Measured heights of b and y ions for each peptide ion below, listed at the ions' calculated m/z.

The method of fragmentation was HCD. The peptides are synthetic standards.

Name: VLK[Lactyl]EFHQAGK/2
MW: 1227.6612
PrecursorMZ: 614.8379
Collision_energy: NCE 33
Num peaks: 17
147.113 12 y(1)
204.134 23 y(2)
213.160 20 b(2)
275.171 21 y(3)
403.230 20 y(4)
413.276 22 b(3)
508.762 83 y(8)²⁺
540.289 29 y(5)
542.318 9 b(4)
565.304 44 y(9)²⁺
687.357 46 y(6)
816.400 82 y(7)
826.446 7 b(6)
954.504 7 b(7)
1016.516 100 y(8)
1025.542 4 b(8)
1129.600 17 y(9)

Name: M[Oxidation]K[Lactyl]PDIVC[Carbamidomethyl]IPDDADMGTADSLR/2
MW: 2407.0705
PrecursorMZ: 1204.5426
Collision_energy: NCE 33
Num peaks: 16
175.119 6 y(1)
288.203 2 y(2)
348.159 41 b(2)
375.235 22 y(3)
560.238 7 b(4)
561.299 2 y(5)
673.323 5 b(5)
719.368 7 y(7)
772.391 5 b(6)
850.409 30 y(8)
965.436 5 y(9)
1036.473 22 y(10)
1151.500 16 y(11)
1266.527 3 y(12)
1363.579 100 y(13)
1476.663 12 y(14)

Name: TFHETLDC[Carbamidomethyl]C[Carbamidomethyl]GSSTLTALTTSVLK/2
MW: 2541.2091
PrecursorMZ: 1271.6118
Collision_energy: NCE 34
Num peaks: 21
147.113 22 y(1)
260.197 35 y(2)
359.265 11 y(3)
386.182 100 b(3)
446.297 30 y(4)
515.225 70 b(4)
547.345 29 y(5)
616.273 40 b(5)
648.393 38 y(6)
729.357 19 b(6)
832.514 19 y(8)
844.384 29 b(7)
933.562 17 y(9)
1004.414 13 b(8)
1046.646 18 y(10)
1147.554 14 y(21)²⁺
1378.779 14 y(14)
1538.809 28 y(15)
1698.840 11 y(16)
1710.710 17 b(15)
1813.867 14 y(17)

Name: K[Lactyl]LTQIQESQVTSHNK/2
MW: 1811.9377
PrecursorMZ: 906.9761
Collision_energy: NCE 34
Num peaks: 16
147.113 24 y(1)
261.156 47 y(2)
314.207 83 b(2)
398.215 55 y(3)
415.255 77 b(3)
543.314 48 b(4)
586.294 65 y(5)
614.333 25 b(10)²⁺
656.398 25 b(5)
685.363 26 y(6)
900.453 62 y(8)
1029.496 66 y(9)
1157.555 69 y(10)
1270.639 100 y(11)
1398.697 23 y(12)
1499.745 42 y(13)

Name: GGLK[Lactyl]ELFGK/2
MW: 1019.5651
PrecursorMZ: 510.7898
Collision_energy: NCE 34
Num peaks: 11
115.050 11 b(2)
147.113 29 y(1)
228.134 10 b(3)
397.226 10 y(6)²⁺
428.250 7 b(4)
453.768 14 y(7)²⁺
464.287 31 y(4)
593.329 72 y(5)
793.445 100 y(6)
874.467 31 b(8)
906.529 20 y(7)

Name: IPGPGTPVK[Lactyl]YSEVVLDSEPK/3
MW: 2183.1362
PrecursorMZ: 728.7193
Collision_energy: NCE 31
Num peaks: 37
147.113 25 y(1)
211.144 37 b(2)
244.166 100 y(2)
268.166 4 b(3)
344.679 3 y(6)²⁺
365.218 1 b(4)
373.208 9 y(3)
394.213 2 y(7)²⁺
422.240 2 b(5)
460.240 27 y(4)
460.266 99 b(9)²⁺
523.287 19 b(6)
541.798 23 b(10)²⁺
575.267 49 y(5)
585.314 20 b(11)²⁺
620.340 2 b(7)
649.835 5 b(12)²⁺
688.351 75 y(6)
719.409 46 b(8)
748.903 1 b(14)²⁺
787.420 80 y(7)
805.445 1 b(15)²⁺
831.435 2 y(14)²⁺
886.488 52 y(8)
910.470 1 y(16)²⁺
919.525 67 b(9)
970.996 1 b(18)²⁺
987.507 1 y(18)²⁺
1015.531 19 y(9)
1082.588 17 b(10)
1102.563 30 y(10)
1169.620 2 b(11)
1265.626 24 y(11)
1298.663 12 b(12)
1397.731 5 b(13)
1465.742 1 y(12)
1496.800 1 b(14)

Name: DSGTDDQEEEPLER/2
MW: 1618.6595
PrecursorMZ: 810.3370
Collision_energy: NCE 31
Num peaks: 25
175.119 58 y(1)
203.066 17 b(2)
260.088 10 b(3)
304.162 8 y(2)
361.135 16 b(4)
417.246 5 y(3)
451.217 1 y(7)²⁺
476.162 8 b(5)
514.298 100 y(4)
515.246 1 y(8)²⁺
591.189 5 b(6)
643.341 34 y(5)
709.307 1 y(12)²⁺
719.248 5 b(7)
772.384 51 y(6)
848.290 3 b(8)
901.426 48 y(7)
977.333 1 b(9)
1029.485 21 y(8)
1106.376 2 b(10)
1144.512 25 y(9)
1259.539 29 y(10)
1360.586 3 y(11)
1417.608 6 y(12)
1445.555 1 b(13)